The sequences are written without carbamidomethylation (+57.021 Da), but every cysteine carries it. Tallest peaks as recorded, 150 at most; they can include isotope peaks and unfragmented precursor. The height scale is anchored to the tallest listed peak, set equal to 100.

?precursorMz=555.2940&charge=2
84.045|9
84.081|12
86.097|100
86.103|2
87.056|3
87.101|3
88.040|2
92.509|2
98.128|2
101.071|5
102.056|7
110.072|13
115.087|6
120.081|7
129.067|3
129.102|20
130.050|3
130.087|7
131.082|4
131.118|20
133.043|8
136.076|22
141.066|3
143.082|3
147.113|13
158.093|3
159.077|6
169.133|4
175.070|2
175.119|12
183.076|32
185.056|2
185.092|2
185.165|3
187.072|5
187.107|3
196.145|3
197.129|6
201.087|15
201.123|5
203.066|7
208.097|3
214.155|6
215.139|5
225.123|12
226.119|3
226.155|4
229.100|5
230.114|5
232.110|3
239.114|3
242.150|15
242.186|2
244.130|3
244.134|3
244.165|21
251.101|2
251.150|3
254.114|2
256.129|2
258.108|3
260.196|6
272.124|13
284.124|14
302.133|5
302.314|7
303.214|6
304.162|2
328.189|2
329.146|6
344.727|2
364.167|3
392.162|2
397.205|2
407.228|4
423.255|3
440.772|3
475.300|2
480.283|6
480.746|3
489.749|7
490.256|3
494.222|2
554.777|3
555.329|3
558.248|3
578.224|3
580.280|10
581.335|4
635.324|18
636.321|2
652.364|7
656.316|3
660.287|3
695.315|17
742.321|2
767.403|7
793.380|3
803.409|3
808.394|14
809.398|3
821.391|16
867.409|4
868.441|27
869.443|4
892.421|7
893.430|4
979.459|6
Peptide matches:
  IQTDATGYLK [99%]
Modifications: none | Elemental formula: C49H80N12O17 | Error: -2.7 ppm | Share of listed intensity explained: 40% | Bonds covered: 8 of 9 | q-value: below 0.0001 | Precursor neutral mass: 1108.573 Da
Peaks accounted for: immonium Q-NH3 84.045; immonium K-NH3 84.081; immonium L/I 86.097; immonium L/I 13C 87.101; immonium D 88.040; immonium Q 101.071; y1-H2O 129.102; y1-NH3 130.087; immonium Y 136.076; y1 147.113; a2 214.155; b2-NH3 225.123; int. ATG 230.114; b2 242.150; y2-H2O 242.186; y2 260.196; y3 423.255; y4 480.283; y9-H2O++ 489.749; y5 581.335; y6 652.364; y7 767.403; y8 868.441; y8 13C 869.443; y9-NH3 979.459
Likely co-fragmented peptide: DSVLDYNGAR [z=2] - y1 175.119; b2 203.066; b3 302.133; y5 580.280; y6 695.315; y7 808.394

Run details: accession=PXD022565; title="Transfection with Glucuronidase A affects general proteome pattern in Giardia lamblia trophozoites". The sample originates from Giardia duodenalis assemblage B. Recorded for this sample: strain: WBC6; material: trophozoites; genotype: wild type (untransfected); medium: modified TYI-S-33. enzyme=trypsin. Instrument = Q Exactive HF; fragmentation = HCD.